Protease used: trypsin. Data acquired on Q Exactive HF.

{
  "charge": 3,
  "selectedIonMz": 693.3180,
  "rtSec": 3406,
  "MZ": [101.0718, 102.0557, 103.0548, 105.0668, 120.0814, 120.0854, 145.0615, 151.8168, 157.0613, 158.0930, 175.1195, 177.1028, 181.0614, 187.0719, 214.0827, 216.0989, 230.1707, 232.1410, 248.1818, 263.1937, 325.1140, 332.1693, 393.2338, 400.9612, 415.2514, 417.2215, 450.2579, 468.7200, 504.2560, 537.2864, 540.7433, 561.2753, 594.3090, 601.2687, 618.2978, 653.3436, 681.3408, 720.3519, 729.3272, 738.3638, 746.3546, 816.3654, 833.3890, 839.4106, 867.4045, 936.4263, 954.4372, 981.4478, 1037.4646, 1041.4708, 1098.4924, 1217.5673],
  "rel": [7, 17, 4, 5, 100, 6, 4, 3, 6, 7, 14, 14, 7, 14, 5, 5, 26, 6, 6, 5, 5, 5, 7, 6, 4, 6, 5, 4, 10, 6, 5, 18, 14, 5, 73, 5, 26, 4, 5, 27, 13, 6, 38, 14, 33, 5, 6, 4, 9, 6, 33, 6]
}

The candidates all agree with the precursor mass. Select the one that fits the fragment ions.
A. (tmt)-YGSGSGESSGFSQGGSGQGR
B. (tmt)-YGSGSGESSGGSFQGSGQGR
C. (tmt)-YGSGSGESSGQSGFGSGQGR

Choice A ((tmt)-YGSGSGESSGFSQGGSGQGR). Matched ions (b and y): 18 for A, 16 for B and 16 for C.

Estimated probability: 0.99
Peak identities:
101.0718,immonium Q
102.0557,immonium E
120.0814,immonium F
145.0615,int. GS
158.0930,y1-NH3
175.1195,y1
187.0719,int. GE
216.0989,int. SQ
230.1707,whole tag
232.1410,y2
393.2338,b1
417.2215,y4
450.2579,b2
504.2560,y5
537.2864,b3
561.2753,y6
594.3090,b4
601.2687,y7-NH3
618.2978,y7
653.3436,a5
681.3408,b5
720.3519,b6-H2O
729.3272,y8-NH3
738.3638,b6
746.3546,y8
816.3654,y9-NH3
833.3890,y9
839.4106,a7
867.4045,b7
936.4263,b8-H2O
954.4372,b8
1041.4708,b9
1098.4924,b10